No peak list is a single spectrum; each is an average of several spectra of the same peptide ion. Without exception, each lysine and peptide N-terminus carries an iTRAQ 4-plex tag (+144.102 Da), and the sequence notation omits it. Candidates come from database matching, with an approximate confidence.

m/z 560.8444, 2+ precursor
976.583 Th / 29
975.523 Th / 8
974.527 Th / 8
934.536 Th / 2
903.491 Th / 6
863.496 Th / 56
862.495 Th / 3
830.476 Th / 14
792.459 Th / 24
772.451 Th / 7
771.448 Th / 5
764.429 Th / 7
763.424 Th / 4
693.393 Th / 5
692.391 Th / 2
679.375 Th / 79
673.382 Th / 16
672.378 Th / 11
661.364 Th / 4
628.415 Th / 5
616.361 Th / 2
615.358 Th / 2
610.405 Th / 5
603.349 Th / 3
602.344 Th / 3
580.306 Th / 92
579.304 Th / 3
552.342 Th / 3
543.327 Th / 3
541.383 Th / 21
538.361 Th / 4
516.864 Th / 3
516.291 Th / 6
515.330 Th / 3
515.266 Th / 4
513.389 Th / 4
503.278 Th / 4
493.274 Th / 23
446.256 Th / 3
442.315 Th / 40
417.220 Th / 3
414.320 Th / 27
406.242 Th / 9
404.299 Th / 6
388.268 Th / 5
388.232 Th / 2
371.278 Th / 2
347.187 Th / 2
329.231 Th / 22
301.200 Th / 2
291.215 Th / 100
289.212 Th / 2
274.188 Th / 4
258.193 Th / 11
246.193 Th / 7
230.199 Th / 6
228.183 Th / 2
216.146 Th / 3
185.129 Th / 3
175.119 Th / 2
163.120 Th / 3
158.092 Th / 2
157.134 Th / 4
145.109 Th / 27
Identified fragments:
145.109	tag ion
157.134	internal-AI-CO
185.129	internal-AI
230.199	a1
258.193	b1
274.188	y1-NH3
291.215	y1
329.231	b2
388.232	y2-H2O
406.242	y2
414.320	a3
442.315	b3
493.274	y3
513.389	a4
541.383	b4
580.306	y4
610.405	b5-H2O
628.415	b5
661.364	y5-H2O
679.375	y5
792.459	y6
830.476	b7
863.496	y7
ID: IAIVSSDK [confident, 99%]
Modified residues: only the fixed ones | Elemental formula: C44[13C]6H89N11[15N]2O15 | Explained intensity: 74%

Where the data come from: The sample derives from Plasmodium falciparum. The experiment used HCD for fragmentation.